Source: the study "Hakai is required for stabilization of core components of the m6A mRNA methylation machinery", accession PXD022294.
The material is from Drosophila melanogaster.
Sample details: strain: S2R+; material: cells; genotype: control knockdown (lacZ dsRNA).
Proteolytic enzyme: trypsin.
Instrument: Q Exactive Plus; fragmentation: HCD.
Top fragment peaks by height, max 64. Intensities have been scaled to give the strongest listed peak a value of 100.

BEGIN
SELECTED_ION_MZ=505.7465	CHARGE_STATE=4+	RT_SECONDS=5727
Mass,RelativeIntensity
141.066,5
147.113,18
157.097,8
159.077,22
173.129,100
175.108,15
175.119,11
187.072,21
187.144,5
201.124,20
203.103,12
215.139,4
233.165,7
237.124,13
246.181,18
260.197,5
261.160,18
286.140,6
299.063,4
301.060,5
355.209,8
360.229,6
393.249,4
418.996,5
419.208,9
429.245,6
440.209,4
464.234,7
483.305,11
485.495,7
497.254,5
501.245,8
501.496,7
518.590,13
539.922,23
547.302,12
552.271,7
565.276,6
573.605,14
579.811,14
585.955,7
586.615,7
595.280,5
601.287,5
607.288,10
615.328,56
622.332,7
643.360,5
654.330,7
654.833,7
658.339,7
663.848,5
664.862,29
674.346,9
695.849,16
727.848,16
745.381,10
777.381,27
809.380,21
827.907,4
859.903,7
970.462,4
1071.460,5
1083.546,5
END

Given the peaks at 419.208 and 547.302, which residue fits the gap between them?
For a gap of 128.094, the match is lysine (K), with residue mass 128.095.

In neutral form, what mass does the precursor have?
Mass (neutral) 2018.957 Da, computed as (m/z − 1.00728) × 4.

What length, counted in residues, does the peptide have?
The peptide is 16 residues long.

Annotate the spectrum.
173.129 [a(2)], 175.119 [y(1)], 201.124 [b(2)], 355.209 [y(3)-CH4SO], 419.208 [y(3)], 483.305 [y(4)-CH4SO], 501.245 [precursor-H2O++++], 501.496 [precursor-H2O++++ iso1], 539.922 [y(12)+++], 547.302 [y(4)], 573.605 [y(13)+++], 607.288 [y(14)+++], 622.332 [y(10)-CH4SO++], 654.330 [y(10)++], 654.833 [y(10)++ iso1], 695.849 [y(11)-CH4SO++], 727.848 [y(11)++], 777.381 [y(12)-CH4SO++], 809.380 [y(12)++], 827.907 [y(13)-CH4SO++], 859.903 [y(13)++]

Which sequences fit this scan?
SLTTYM(ox)NDRIFDKPM(ox)R
Confidence: 99%
Next best: nothing close